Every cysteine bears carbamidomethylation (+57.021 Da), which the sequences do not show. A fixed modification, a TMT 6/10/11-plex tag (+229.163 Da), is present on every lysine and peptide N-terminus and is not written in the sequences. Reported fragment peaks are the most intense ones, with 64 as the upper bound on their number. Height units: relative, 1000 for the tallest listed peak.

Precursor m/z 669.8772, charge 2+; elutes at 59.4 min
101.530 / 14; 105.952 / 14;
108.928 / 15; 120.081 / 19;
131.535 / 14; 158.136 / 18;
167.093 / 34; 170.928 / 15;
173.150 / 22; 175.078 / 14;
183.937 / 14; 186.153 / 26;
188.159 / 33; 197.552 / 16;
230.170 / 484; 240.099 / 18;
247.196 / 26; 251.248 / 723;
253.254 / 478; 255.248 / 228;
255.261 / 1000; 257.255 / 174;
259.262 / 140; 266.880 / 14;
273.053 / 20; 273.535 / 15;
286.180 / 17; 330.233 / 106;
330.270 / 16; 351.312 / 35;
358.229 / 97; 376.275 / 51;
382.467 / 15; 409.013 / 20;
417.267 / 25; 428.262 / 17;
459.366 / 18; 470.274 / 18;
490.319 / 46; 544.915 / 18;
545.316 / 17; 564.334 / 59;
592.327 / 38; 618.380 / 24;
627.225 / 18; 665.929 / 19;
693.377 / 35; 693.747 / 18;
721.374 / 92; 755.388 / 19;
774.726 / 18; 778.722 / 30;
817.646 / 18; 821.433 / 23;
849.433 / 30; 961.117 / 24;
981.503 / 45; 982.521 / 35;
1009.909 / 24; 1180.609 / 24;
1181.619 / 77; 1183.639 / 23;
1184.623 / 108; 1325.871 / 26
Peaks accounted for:
ion	m/z
y1 +K	376.275
y2 +N	490.319
y3 +Q	618.380
b1 +Q	358.229
b3 +SF	592.327
b4 +E	721.374
b5 +Q	849.433
a1	330.233
a2	417.267
a3	564.334
a4	693.377
a5	821.433
imm(F)	120.081
cleaved tag	230.170
Call: QSFEQNK
Confidence: fairly confident
Chemical formula: C53[13C]8H97N13[15N]2O18; Matched intensity: 23%; Protein's organism: Mytilus galloprovincialis; Measured neutral mass: 1337.740 Da; Residues whose order the peaks leave open: S2-F3

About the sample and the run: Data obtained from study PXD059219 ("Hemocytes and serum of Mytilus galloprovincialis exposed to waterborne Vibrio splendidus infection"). The material is from Mytilus galloprovincialis. The sample: run type: fraction series; material: hemocytes; tmt mix: 5 control and 5 Vibrio splendidus infected pools; fraction: high pH fraction 4. Protease: trypsin. Which instrument? LTQ Orbitrap Elite.